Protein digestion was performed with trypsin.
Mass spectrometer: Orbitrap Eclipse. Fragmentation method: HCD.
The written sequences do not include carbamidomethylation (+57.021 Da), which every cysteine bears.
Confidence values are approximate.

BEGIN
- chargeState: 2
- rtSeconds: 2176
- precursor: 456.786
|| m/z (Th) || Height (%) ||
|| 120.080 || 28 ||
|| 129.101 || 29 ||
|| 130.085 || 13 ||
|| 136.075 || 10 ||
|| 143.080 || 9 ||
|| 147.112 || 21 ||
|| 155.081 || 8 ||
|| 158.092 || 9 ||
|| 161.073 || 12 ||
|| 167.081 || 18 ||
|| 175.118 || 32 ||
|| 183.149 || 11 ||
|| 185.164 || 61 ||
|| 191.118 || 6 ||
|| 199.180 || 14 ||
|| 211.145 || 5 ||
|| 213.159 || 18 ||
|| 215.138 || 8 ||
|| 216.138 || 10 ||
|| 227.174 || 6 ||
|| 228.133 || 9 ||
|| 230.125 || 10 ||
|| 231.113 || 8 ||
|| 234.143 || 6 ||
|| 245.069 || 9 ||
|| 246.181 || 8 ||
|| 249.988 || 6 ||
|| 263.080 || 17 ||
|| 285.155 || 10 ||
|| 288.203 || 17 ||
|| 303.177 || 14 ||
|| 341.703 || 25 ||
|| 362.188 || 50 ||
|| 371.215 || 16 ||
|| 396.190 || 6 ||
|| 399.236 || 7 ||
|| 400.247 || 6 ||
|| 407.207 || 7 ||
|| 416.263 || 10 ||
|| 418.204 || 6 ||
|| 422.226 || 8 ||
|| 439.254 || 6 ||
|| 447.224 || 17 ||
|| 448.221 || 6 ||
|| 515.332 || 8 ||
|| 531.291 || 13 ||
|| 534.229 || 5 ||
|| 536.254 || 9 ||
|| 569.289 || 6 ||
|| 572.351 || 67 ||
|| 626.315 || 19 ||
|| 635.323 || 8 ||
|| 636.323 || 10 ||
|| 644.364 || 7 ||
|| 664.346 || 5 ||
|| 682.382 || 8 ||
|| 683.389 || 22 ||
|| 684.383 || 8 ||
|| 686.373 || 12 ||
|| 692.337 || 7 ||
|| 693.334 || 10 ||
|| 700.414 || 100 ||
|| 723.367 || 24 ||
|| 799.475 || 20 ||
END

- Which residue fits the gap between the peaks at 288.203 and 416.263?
  The interval measures 128.060 and matches glutamine (Q), residue mass 128.059.

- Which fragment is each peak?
  175.12 (y1); 288.20 (y2); 416.26 (y3); 515.33 (y4); 572.35 (y5); 700.41 (y6); 799.48 (y7); 400.25 (y7++); 213.16 (b2); 158.09 (y1-NH3); 399.24 (y3-NH3); 683.39 (y6-NH3); 185.16 (a2); 285.16 (internal VQG)

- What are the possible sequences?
  1. IVQGVQLR, 99%